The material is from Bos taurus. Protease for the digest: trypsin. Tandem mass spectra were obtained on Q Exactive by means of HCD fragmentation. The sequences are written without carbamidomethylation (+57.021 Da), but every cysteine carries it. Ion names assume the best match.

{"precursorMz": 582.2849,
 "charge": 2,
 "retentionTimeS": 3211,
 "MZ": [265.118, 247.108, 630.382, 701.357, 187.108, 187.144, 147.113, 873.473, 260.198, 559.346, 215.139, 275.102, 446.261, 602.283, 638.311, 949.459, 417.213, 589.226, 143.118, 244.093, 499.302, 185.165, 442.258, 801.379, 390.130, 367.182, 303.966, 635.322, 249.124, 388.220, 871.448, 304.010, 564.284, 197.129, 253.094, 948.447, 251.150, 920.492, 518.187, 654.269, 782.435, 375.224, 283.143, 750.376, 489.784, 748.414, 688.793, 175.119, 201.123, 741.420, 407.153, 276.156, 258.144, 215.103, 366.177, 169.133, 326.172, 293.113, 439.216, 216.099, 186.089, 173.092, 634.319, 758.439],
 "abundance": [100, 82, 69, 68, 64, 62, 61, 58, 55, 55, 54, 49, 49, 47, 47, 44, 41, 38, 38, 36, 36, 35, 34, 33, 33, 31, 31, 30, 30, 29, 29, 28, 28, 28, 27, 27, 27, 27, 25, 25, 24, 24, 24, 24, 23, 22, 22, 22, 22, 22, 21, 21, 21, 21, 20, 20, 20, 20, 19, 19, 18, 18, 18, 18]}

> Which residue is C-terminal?
Lysine, written K.

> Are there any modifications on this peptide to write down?
No, nothing to report.

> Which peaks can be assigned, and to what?
147.113 = y1; 276.156 = y2; 439.216 = y3; 602.283 = y4; 701.357 = y5; 871.448 = y7; 293.113 = b2; 258.144 = y2-H2O; 275.102 = b2-H2O; 265.118 = a2

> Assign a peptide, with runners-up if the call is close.
#1 EYGIVYYEK - 0.99

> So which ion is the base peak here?
At m/z 265.118: a2, corresponding to the first 2 residues (EY), charge 1+, minus CO.

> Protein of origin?
Phosphatidylinositol 3-kinase catalytic subunit type 3 (PIK3C3, A0AAA9THW9), residues 230 to 238.

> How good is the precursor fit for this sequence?
Theory gives m/z 582.2846; the error is then +0.5 ppm.

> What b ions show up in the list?
b2.